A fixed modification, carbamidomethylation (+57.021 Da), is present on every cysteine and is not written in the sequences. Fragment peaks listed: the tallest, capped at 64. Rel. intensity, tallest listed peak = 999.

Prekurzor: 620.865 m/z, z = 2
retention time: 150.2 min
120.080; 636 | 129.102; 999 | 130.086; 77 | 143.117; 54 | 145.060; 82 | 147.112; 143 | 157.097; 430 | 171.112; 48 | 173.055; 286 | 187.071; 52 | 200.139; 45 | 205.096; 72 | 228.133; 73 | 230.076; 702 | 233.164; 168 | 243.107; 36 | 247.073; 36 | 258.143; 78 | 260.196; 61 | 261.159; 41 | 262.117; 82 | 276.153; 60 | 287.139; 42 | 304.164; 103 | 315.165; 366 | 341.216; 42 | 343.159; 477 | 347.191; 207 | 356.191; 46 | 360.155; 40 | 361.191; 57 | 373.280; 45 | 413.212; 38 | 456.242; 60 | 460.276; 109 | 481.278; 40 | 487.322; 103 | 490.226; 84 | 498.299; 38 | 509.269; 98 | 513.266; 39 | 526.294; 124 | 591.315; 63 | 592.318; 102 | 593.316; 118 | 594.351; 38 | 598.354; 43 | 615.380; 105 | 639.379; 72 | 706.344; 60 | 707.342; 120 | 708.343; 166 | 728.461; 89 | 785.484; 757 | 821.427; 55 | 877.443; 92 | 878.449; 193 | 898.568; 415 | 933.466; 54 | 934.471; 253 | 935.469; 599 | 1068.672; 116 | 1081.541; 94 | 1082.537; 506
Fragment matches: y1 = 147.112, y2 = 260.196, y3 = 373.280, y4 = 487.322, y5 = 615.380, y6 = 728.461, y7 = 785.484, y8 = 898.568, y10 = 1068.672, b1 = 173.055, b2 = 230.076, b3 = 343.159, b4 = 456.242, b5 = 513.266, y1-H2O = 129.102, y1-NH3 = 130.086, y5-NH3 = 598.354, a1 = 145.060, a3 = 315.165, int. NLL = 341.216, int. LQN = 356.191, int. GLQN = 413.212
Ranking: {"(carb)-EGLLGLQNLLK": "99%"}
Calculated monoisotopic mass: 1239.7187 Da; Share of listed intensity explained: 48%; Bond coverage: 10 of 10; Order not fixed by the main ion series: none

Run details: Sample organism: Homo sapiens. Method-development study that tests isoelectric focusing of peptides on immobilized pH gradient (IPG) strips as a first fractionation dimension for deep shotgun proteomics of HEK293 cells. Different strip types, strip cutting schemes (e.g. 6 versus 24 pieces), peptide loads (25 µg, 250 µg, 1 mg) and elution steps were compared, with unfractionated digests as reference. Sample conditions: run type: fraction series; strain: HEK293; material: cells; dose: 1 mg peptide; fraction: 01. Digestion protease: trypsin. MS/MS fragmentation: HCD.